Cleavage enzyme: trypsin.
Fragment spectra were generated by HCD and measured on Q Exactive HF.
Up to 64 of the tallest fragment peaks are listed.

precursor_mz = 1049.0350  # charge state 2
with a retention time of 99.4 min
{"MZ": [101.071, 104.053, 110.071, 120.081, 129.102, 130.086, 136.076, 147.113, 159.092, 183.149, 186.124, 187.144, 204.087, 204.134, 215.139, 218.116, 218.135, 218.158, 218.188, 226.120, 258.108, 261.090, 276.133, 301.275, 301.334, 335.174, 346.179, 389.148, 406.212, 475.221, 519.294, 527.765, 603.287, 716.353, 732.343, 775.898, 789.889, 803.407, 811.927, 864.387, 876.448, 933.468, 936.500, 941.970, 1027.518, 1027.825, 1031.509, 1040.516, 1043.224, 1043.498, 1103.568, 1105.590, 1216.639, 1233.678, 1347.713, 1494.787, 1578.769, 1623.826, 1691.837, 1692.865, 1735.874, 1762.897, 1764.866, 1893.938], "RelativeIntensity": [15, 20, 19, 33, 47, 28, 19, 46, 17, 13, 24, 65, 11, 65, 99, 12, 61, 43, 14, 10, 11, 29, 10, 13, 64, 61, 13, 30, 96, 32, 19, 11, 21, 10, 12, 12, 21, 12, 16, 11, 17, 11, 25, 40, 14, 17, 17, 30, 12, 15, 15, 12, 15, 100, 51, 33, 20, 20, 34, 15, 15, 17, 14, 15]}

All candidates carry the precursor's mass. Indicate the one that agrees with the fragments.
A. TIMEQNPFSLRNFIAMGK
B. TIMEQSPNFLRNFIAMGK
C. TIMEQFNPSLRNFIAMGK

TIMEQFNPSLRNFIAMGK, labeled C. Ion matches (b and y): 20 for A, 20 for B and 22 for C.

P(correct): 99%
Interpreted peaks:
101.071: imm. Q
104.053: imm. M
120.081: imm. F
129.102: y1-H2O
130.086: y1-NH3
147.113: y1
186.124: y2-H2O
187.144: a2
204.134: y2
215.139: b2
258.108: int EQ
261.090: int ME
276.133: int QF
335.174: y3
346.179: b3
389.148: int MEQ
406.212: y4
475.221: b4
519.294: y5
603.287: b5
716.353: b12++
732.343: b6-H2O
789.889: b13++
803.407: y14-NH3++
811.927: y14++
864.387: b7
876.448: y15++
936.500: y8
941.970: y16++
1040.516: precursor-NH3++
1216.639: y11-NH3
1233.678: y11
1347.713: y12
1494.787: y13
1578.769: b13
1762.897: b15
1893.938: b16